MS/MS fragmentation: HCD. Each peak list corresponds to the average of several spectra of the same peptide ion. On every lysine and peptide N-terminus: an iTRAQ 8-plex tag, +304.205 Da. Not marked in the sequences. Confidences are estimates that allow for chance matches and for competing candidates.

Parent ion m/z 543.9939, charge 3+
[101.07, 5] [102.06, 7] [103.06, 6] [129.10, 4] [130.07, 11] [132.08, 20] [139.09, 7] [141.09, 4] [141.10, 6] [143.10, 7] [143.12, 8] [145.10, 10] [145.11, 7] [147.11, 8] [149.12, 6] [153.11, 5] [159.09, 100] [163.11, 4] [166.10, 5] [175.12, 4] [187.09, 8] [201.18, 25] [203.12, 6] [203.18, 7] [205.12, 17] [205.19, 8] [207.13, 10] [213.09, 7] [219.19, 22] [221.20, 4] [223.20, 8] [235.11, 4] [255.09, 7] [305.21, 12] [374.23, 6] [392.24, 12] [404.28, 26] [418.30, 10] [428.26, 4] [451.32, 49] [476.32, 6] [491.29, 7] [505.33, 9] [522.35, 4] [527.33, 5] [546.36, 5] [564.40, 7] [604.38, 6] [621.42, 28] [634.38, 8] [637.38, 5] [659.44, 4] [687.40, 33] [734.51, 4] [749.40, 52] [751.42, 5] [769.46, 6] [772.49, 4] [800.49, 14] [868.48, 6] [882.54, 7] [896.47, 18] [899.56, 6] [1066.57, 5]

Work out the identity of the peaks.
b4+ (749.40); y1+ (451.32); y3+ (621.42); b5+ (896.47); whole tag (305.21); b1+ (392.24); b2+ (505.33); b3+ (634.38); imm(E) (102.06); y2+ (564.40); a5+ (868.48); b7+ (1066.57); y4+ (734.51)

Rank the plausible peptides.
SLEDFLGLK
ID confidence: 99%